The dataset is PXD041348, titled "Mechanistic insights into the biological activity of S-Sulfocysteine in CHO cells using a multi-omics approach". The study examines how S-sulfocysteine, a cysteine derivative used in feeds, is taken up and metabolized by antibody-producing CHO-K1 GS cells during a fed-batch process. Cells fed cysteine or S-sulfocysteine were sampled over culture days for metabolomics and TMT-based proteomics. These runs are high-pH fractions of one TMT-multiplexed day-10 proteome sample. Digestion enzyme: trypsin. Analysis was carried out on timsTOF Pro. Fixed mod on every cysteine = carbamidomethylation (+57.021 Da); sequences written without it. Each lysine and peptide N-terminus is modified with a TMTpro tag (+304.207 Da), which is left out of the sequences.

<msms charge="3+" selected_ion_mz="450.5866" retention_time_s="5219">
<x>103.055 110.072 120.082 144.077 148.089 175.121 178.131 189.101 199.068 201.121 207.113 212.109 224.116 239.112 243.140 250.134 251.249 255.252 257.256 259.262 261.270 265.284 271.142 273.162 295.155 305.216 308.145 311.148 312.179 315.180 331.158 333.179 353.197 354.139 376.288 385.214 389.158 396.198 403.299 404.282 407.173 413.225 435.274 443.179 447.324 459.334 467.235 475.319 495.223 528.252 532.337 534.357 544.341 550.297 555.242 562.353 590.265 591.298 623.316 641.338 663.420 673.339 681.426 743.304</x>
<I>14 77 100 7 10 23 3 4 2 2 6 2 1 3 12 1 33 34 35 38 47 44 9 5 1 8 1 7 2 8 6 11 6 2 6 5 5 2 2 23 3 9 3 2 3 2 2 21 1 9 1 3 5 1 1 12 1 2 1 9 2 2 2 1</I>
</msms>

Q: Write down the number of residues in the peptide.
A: Length: 9 residues.

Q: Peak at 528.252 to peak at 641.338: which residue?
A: A residue mass of 113.084, that of leucine or isoleucine (L/I), matches the observed gap of 113.086.

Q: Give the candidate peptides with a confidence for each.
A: {"VASFLDTHR": "confident"}

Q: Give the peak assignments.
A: F immonium (120.082); H immonium (110.072); b1 (404.282); y1 (175.121); b2 (475.319); b3 (562.353); y4 (528.252); y5 (641.338); y3 (413.225); intact tag (305.216); y3++ (207.113); a1 (376.288); b3-H2O (544.341); internal TH (239.112); a3 (534.357); a2 (447.324); y3-NH3 (396.198); internal DTH (354.139); y2 (312.179); y2-NH3 (295.155); y5-H2O (623.316)

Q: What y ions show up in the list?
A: y1, y2, y3, y4 and y5.

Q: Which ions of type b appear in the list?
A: b1, b2 and b3.